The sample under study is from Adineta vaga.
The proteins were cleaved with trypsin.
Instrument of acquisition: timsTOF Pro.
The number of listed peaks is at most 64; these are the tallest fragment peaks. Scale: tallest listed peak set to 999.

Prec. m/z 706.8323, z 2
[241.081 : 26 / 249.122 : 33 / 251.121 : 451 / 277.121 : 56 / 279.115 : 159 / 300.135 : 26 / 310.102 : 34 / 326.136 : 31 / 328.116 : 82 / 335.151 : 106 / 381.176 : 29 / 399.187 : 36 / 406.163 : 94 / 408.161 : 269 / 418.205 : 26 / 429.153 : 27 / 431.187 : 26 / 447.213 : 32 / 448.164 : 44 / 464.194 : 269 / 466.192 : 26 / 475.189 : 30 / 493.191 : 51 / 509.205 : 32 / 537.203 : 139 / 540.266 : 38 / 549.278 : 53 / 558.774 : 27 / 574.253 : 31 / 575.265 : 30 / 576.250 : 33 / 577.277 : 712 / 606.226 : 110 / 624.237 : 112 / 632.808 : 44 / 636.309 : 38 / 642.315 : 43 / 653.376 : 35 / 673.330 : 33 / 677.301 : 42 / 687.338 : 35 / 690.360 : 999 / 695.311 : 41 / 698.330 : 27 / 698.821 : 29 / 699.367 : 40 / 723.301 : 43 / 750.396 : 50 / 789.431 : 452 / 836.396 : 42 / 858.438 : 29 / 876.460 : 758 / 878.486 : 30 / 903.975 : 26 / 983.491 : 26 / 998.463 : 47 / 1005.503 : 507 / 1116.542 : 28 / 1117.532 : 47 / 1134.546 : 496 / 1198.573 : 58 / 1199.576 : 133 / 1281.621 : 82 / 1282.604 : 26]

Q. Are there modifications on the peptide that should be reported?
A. Yes, the peptide carries carbamidomethylation on C10.

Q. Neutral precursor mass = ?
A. The calculation (m/z − 1.00728) × 2 returns 1411.650 Da.

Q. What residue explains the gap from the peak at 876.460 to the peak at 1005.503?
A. Spacing 129.043 -> glutamate (E), residue mass 129.043.

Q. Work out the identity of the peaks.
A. 249.122: internal-FE-CO | 251.121: a2+ | 277.121: internal-FE | 279.115: b2+ | 335.151: y2+ | 406.163: internal-FEE | 408.161: b3+ | 464.194: y3+ | 493.191: internal-FEES | 509.205: a4+ | 537.203: b4+ | 558.774: y9-H2O++ | 577.277: y4+ | 606.226: b5-H2O+ | 624.237: b5+ | 632.808: y10-NH3++ | 673.330: y5-NH3+ | 690.360: y5+ | 695.311: a6+ | 698.330: prec-NH3++ | 723.301: b6+ | 789.431: y6+ | 836.396: b7+ | 858.438: y7-H2O+ | 876.460: y7+ | 1005.503: y8+ | 1116.542: y9-H2O+ | 1117.532: y9-NH3+ | 1134.546: y9+ | 1281.621: y10+

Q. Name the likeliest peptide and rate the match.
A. MFEESVLLEC(+57.02)R (99%)

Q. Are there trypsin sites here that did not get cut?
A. None were missed.

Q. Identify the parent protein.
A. non-specific serine/threonine protein kinase (EDS130_LOCUS7710, A0A813X2V2, Adineta ricciae), residues 238 to 248 (other genes whose proteins hold it: 26).

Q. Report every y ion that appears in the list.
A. y2, y3, y4, y5, y6, y7, y8, y9 and y10.

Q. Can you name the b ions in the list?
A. b2, b3, b4, b5, b6 and b7.